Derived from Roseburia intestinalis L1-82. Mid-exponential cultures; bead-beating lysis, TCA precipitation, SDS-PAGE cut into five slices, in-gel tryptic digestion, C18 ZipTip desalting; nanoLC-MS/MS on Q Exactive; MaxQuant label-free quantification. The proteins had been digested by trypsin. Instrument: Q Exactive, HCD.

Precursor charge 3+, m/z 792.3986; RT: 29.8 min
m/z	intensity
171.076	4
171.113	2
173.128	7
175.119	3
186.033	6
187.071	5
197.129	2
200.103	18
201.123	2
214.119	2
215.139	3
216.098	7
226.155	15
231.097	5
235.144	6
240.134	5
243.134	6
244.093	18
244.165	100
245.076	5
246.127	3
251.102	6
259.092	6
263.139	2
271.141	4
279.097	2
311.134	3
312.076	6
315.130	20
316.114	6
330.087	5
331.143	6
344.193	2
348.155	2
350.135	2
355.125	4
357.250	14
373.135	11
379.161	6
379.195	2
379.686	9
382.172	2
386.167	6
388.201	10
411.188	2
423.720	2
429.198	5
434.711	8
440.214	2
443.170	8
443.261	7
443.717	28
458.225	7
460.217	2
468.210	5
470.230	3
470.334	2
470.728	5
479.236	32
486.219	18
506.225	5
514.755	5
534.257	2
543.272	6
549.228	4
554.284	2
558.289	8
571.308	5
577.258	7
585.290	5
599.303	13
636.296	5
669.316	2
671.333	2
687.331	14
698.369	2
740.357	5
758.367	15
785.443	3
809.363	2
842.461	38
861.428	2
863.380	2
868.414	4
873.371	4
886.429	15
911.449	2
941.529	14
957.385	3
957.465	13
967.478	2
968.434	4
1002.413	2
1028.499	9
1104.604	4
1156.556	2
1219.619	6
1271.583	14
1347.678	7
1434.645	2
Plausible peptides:
1. (+57.02)-GTKVDEAQAAGADYVGGEELIPK | likely
Assigned peaks: 244.165 = y2 | 842.461 = y8 | 479.236 = b9++ | 443.717 = b8++ | 315.130 = int AGAD | 244.093 = int GAD | 200.103 = int AQ | 226.155 = y2-H2O | 758.367 = b7 | 886.429 = b8 | 941.529 = y9 | 357.250 = y3 | 687.331 = b6 | 1271.583 = b13 | 957.465 = b9 | 373.135 = int GGEE | 379.686 = b7++ | 1028.499 = b10 | 558.289 = b5 | 434.711 = b8-H2O++ | 443.261 = b4 | 216.098 = b2 | 1347.678 = y13 | 243.134 = int EL | 316.114 = int DEA | 1219.619 = y11 | 235.144 = int YV-CO | 259.092 = int EE | 251.102 = int DY-CO | 429.198 = int GEEL | 187.071 = int AD | 636.296 = b13++ | 740.357 = b7-H2O | 514.755 = b10++ | 231.097 = int EE-CO | 245.076 = int DE | 271.141 = int AQA | 868.414 = b8-H2O | 215.139 = int EL-CO | 470.230 = b9-H2O++ | 785.443 = y7 | 1434.645 = b14 | 470.334 = y4 | 344.193 = b3 | 534.257 = b11-H2O++ | 1156.556 = b12 | 279.097 = int DY | 214.119 = int VGG | 669.316 = b6-H2O | 350.135 = int ADY | 263.139 = int YV